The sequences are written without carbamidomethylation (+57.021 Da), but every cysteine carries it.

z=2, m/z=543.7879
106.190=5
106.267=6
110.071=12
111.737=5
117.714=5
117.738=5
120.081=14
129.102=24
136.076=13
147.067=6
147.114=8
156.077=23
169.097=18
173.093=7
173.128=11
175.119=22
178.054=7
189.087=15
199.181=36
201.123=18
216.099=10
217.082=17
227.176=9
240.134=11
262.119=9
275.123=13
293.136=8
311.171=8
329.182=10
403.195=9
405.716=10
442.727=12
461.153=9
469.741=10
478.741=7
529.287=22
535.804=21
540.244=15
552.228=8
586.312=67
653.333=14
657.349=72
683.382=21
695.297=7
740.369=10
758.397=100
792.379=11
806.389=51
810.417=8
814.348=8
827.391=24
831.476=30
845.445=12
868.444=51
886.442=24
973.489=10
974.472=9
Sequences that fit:
* LSQTAGPAWR: confident
Bond coverage: 7 of 9
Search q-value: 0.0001
Protein: Alpha-ketoglutarate-dependent dioxygenase alkB homolog 3 (Alkbh3, Q8K1E6)
Organism: Mus musculus
Stretches of unproven order: P7-W9
Assignments: 169.097 (int PA); 173.093 (int TA); 173.128 (a2); 175.119 (y1); 201.123 (b2); 216.099 (int SQ); 311.171 (b3-H2O); 329.182 (b3); 478.741 (y9-NH3^2); 529.287 (y4); 586.312 (y5); 657.349 (y6); 758.397 (y7); 868.444 (y8-H2O); 886.442 (y8); 973.489 (y9)

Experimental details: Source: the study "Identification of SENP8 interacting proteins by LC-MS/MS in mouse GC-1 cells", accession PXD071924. Sampled organism(s): Mus musculus. Conditions of this sample: strain: GC-1 spermatogonial cell line; material: cell lysate; genotype: Flag-SENP8 overexpression; extract: anti-Flag immunoprecipitation, in-gel digest. Enzymatic digestion was performed using trypsin. Spectra from Orbitrap Fusion Lumos. Fragment m/z values are singly charged equivalents where a charge could be assigned, and as recorded otherwise.